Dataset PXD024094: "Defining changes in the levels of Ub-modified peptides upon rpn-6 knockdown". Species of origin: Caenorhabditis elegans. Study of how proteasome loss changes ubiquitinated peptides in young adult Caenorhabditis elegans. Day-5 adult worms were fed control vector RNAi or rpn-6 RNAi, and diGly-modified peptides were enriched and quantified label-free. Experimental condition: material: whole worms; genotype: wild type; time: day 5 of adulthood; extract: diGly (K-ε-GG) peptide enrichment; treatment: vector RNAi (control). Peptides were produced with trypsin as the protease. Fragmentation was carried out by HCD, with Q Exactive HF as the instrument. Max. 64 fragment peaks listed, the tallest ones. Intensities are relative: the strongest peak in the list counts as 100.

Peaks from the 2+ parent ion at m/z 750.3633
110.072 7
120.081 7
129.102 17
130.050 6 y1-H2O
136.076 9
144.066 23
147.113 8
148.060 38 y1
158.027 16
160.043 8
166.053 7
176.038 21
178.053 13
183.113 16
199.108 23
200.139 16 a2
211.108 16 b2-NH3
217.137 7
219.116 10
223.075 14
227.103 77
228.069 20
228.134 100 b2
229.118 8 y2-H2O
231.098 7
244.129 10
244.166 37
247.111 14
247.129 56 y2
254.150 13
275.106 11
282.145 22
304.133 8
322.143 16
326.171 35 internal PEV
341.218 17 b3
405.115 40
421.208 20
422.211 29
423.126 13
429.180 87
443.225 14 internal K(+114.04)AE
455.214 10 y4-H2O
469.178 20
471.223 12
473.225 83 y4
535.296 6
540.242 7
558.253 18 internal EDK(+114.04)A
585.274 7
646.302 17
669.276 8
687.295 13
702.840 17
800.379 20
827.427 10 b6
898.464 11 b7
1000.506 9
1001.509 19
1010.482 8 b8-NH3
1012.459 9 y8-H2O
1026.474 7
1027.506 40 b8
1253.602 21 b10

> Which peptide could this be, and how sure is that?
LNIEDK(+114.04)AEPEVE
Probability: 0.99

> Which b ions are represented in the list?
b2, b3, b6, b7, b8 and b10.

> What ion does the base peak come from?
The ion observed at m/z 228.134 is b2. It represents the first 2 residues (LN), charge 1+.

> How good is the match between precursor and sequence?
Using the theoretical m/z of 750.3648, one obtains an error of -2.0 ppm.

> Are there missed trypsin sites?
No missed cleavages.